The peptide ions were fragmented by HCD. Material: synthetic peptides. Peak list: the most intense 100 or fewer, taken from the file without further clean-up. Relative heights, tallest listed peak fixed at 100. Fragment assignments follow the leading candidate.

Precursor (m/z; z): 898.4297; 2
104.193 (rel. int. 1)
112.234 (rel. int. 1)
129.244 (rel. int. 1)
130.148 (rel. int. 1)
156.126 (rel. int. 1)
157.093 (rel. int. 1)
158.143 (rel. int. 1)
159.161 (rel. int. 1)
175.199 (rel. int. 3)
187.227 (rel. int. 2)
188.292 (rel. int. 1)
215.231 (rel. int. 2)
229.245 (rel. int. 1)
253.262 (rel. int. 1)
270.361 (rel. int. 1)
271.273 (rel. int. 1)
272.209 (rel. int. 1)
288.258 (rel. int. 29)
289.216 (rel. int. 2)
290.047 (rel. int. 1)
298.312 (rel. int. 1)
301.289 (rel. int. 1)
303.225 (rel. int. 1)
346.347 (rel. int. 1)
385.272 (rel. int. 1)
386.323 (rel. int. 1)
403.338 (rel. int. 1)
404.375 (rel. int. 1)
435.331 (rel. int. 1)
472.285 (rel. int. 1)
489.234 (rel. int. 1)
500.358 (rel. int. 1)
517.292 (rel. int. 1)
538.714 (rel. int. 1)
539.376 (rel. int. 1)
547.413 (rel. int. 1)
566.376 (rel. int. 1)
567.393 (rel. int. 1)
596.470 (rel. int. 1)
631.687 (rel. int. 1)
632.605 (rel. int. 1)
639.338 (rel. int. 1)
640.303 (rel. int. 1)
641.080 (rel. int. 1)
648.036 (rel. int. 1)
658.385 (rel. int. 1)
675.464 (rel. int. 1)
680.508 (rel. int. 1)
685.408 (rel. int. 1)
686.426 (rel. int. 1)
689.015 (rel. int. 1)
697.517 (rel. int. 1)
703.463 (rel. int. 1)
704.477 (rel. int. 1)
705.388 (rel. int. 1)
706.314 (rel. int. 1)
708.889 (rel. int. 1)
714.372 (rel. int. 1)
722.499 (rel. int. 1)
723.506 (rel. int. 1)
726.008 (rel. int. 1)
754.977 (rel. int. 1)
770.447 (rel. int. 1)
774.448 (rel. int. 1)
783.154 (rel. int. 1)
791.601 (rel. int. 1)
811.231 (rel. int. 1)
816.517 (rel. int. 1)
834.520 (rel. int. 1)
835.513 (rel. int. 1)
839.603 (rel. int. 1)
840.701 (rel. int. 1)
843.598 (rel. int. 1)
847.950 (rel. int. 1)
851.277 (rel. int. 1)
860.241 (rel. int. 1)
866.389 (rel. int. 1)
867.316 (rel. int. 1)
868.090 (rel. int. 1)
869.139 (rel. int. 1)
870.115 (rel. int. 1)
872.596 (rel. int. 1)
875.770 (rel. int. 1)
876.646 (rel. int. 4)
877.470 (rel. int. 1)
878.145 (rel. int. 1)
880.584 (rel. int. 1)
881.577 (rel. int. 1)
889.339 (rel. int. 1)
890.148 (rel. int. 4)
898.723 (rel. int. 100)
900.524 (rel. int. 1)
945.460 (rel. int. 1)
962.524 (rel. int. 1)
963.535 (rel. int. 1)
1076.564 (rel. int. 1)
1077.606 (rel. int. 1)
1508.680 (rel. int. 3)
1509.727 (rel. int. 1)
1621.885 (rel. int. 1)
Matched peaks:
640.303,y9^2
1508.680,b12
First choice: TLMGNWNQERYDLR (confidence 60%); alternatively other (confidence 40%)
Neutral mass: 1794.845 Da